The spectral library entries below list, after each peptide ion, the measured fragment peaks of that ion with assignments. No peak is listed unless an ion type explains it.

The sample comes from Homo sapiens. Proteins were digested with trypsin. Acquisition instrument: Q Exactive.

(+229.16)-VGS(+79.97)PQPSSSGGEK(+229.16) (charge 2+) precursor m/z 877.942
226.118 <5%> int. PQ / 230.170 <100%> tag ion / 301.243 <22%> a1 / 329.238 <27%> b1 / 358.264 <4%> a2 / 376.275 <27%> y1 / 386.259 <17%> b2 / 455.281 <63%> b3-H3PO4 /
552.335 <10%> b4-H3PO4 / 562.342 <4%> y3 / 619.360 <10%> y4 / 680.391 <21%> b5-H3PO4 / 706.394 <8%> y5 / 793.425 <7%> y6 / 828.950 <40%> prec-H3PO4++ / 880.454 <8%> y7 /
959.501 <6%> y8-H2O / 977.507 <56%> y8 / 1088.544 <5%> y9-NH3 / 1202.621 <12%> y10 / 1281.620 <4%> b12-H3PO4 / 1328.664 <8%> y12-H3PO4
How sure: confident

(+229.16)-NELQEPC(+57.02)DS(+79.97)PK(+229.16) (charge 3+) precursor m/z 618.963
133.043 <9%> imm C(cam) / 230.095 <15%> int. PC(+57.02)-CO / 230.170 <53%> tag ion / 237.168 <8%> y2++ / 258.090 <10%> int. PC(+57.02) / 271.678 <5%> y3-H3PO4++ / 316.218 <5%> a1 / 344.213 <23%> b1 /
373.117 <7%> int. PC(+57.02)D / 376.275 <41%> y1 / 445.260 <25%> a2 / 457.733 <5%> y6-H3PO4++ / 473.255 <100%> b2 / 473.328 <66%> y2 / 542.349 <17%> y3-H3PO4 / 558.344 <12%> a3 /
586.339 <65%> b3 / 657.376 <32%> y4-H3PO4 / 686.402 <14%> a4 / 714.397 <47%> b4 / 815.445 <13%> a5 / 817.406 <12%> y5-H3PO4 / 843.439 <21%> b5 / 914.458 <11%> y6-H3PO4
How sure: confident

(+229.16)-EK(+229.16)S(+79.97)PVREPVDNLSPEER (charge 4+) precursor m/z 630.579
112.087 <20%> imm R-NH3 / 158.092 <22%> y1-NH3 / 175.119 <96%> y1 / 199.107 <20%> int. EP-CO / 227.102 <36%> int. EP / 230.170 <100%> tag ion / 265.632 <17%> y4++ / 287.134 <10%> y2-NH3 /
304.161 <99%> y2 / 331.217 <16%> a1 / 356.144 <14%> int. PEE / 358.738 <15%> b2++ / 359.212 <19%> b1 / 393.249 <88%> b3-H3PO4++ / 433.203 <12%> y3 / 491.309 <13%> b5-H3PO4++ /
513.230 <28%> y4-NH3 / 530.256 <68%> y4 / 617.288 <57%> y5 / 730.372 <18%> y6 / 789.454 <23%> b10-H3PO4++ / 818.915 <18%> y14++ / 844.413 <62%> y7 / 846.477 <21%> b11-H3PO4++ /
846.975 <26%> b11-H3PO4++ 13C / 855.480 <21%> a3 / 959.438 <18%> y8 / 1155.560 <24%> y10
How sure: confident